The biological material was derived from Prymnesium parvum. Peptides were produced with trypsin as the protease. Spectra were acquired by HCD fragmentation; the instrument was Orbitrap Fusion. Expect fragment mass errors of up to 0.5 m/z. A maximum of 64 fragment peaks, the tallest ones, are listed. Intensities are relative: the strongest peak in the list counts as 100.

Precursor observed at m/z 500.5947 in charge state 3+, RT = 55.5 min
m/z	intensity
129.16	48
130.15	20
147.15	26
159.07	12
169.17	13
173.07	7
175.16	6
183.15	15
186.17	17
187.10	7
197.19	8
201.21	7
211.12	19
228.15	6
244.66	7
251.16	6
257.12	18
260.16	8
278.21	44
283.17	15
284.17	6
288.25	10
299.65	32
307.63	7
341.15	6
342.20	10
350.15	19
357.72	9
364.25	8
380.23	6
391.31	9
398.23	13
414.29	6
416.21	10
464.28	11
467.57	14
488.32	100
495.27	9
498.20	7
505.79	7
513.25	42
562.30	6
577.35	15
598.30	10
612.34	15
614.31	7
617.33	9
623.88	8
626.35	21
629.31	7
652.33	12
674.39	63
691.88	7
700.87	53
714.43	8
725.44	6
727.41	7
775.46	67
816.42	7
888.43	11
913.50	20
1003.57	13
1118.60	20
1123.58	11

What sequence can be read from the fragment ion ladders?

Precursor neutral mass is 1498.762 Da (m/z 500.5947, charge state 3+).

Beginning at water plus a proton (19.018), read the y ions from the C-terminus:
y1 147.15: +128.13 = K/Q
y2 278.21: +131.06 = M
y3 391.31: +113.10 = L/I
y4 488.32: +97.01 = P
y5 617.33: +129.01 = E
y6 674.39: +57.06 = G
y7 775.46: +101.07 = T
y8 888.43: +112.97 = L/I
y9 1003.57: +115.14 = D
y10 1118.60: +115.03 = D
The gap from the last y ion to the whole peptide (MH+) is 381.17, which corresponds to a gap that this step does not resolve

b series read N-terminus first; origin at a proton (1.007):
b2 197.19: +196.18 = a gap (could be P + V, in either order)
b? 612.34: +415.15 = a gap that this step does not resolve
b? 725.44: +113.10 = L/I

Across the two ladders, b 197.19 to the complement of y 1118.60: 184.99 = a gap (could be A + N, or G + K/Q, in either order)

Sequence with mass gaps: <gap 196.18><gap 184.99>DDLTGEPLM(K/Q). L is written for L/I.

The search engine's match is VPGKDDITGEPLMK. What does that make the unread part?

196.18 = VP (calculated 196.121)
184.99 = GK (calculated 185.116)
The whole peptide comes to 1498.770 Da, against 1498.762 measured.

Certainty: 99%
Interpreted peaks:
  129.16 y1-H2O
  147.15 y1
  169.17 a2
  197.19 b2
  244.66 y4++
  260.16 y2-H2O
  278.21 y2
  364.25 b4-H2O
  391.31 y3
  488.32 y4
  612.34 b6
  617.33 y5
  623.88 y11++
  652.33 y12++
  674.39 y6
  691.88 y13-H2O++
  700.87 y13++
  725.44 b7
  775.46 y7
  888.43 y8
  1003.57 y9
  1118.60 y10